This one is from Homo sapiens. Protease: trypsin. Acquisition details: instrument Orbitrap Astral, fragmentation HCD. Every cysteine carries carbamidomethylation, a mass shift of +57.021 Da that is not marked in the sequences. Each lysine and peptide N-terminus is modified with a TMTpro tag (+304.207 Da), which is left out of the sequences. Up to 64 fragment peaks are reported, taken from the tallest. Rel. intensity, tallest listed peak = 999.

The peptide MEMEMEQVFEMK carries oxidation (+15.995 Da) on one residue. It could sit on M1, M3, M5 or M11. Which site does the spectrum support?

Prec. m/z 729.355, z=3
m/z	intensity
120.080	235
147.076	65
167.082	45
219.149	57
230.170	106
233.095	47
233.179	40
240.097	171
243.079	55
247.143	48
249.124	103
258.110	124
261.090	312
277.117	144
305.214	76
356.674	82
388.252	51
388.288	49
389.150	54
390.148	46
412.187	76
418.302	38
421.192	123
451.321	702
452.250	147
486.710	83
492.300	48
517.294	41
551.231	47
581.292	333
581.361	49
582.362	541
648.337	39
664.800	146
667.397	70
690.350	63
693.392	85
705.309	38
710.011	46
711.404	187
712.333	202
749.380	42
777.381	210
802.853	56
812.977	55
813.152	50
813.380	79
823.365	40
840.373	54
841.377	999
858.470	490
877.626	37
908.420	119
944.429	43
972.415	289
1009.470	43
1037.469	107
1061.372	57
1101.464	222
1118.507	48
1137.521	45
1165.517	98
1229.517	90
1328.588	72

The site of modification is M1; the peptide is M(ox)EMEMEQVFEMK. Looking at b1+ at 452.250 and b2+ at 581.292, the match is with M1, not with M3. The signal assigned to b2+ at 581.292, b3+ at 712.333 and b4+ at 841.377 is compatible with M1 and not with M5. A modification at M1 accounts for y2+ at 582.362, b4+ at 841.377 and y4+ at 858.470, whereas one at M11 does not.

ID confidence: 0.99
Identified fragments: y1+ 451.321, y2+ 582.362, y3+ 711.404, y4+ 858.470, b1+ 452.250, b2+ 581.292, b3+ 712.333, b4+ 841.377, b5+ 972.415, b6+ 1101.464, b7+ 1229.517, b8+ 1328.588, y3-H2O+ 693.392, b2-CH4SO+ 517.294, b3-CH4SO+ 648.337, b4-CH4SO+ 777.381, b4-H2O+ 823.365, b5-CH4SO+ 908.420, b7-CH4SO+ 1165.517, a4+ 813.380, VF-CO internal 219.149, EM-CO internal 233.095, EQ-H2O internal 240.097, EM-H2O internal 243.079, VF internal 247.143, FE-CO internal 249.124, EQ internal 258.110, EM internal 261.090, FE internal 277.117, MEQ internal 389.150, imm. F 120.080, whole tag 305.214